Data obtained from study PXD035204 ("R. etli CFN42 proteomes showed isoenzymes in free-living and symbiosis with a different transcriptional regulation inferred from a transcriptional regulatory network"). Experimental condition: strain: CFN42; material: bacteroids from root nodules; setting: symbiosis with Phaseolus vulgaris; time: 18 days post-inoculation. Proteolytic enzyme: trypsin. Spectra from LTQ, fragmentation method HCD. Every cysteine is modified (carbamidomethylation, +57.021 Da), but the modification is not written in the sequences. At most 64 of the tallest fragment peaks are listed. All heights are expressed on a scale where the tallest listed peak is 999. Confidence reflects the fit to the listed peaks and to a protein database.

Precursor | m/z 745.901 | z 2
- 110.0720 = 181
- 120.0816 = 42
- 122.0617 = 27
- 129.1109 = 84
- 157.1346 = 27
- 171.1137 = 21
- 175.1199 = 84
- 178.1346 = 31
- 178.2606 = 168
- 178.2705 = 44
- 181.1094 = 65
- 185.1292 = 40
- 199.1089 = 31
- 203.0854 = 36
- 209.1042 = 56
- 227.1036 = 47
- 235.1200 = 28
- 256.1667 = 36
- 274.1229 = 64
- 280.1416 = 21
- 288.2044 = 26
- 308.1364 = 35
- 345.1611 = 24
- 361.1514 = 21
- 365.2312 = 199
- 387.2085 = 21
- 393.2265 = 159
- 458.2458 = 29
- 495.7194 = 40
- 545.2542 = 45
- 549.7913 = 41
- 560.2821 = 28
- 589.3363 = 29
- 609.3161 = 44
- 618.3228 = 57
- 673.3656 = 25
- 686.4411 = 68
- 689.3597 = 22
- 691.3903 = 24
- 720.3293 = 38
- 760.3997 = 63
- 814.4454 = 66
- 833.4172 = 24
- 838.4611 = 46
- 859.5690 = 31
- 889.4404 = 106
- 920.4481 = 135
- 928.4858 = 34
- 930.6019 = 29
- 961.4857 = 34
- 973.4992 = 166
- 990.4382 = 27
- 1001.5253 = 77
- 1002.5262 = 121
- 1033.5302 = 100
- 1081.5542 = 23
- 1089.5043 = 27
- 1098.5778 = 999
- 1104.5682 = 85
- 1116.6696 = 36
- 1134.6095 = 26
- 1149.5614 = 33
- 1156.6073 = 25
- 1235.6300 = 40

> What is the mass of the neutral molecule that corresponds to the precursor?
The value is 1489.787 Da, the product of (m/z − 1.00728) and 2.

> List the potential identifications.
LAAHPYFQQLFR
Estimated confidence: 99%
Could also be: nothing close

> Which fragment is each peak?
- y8, 1098.5778
- a4, 365.2312
- imm H, 110.0720
- b4, 393.2265
- y1, 175.1199
- y7, 1001.5253
- int(AH-28), 181.1094
- y9^2, 618.3228
- int(AH), 209.1042
- y6, 838.4611
- int(HPYF), 545.2542
- imm F, 120.0816
- y8^2, 549.7913
- b2, 185.1292
- y9, 1235.6300
- b3, 256.1667
- int(HP), 235.1200
- a2, 157.1346
- y5, 691.3903
- y8-17, 1081.5542
- y11^2, 689.3597
- int(AAH), 280.1416

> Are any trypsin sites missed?
No missed cleavages.